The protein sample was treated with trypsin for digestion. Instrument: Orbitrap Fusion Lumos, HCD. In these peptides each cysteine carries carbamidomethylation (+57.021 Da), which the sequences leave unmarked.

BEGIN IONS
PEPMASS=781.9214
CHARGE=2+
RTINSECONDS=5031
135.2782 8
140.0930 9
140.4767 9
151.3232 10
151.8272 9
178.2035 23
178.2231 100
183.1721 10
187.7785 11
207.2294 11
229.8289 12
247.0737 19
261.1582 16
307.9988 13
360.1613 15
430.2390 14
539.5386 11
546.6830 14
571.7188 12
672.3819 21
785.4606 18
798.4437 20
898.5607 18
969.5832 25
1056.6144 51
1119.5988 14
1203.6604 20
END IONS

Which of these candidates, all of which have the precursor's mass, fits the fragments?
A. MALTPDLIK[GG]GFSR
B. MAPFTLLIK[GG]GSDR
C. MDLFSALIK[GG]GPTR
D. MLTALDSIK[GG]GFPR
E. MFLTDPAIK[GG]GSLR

Best fit: C

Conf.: 0.99
Annotated peaks: 247.0737 b2+; 360.1613 b3+; 430.2390 y4+; 672.3819 y5+; 785.4606 y6+; 898.5607 y7+; 969.5832 y8+; 1056.6144 y9+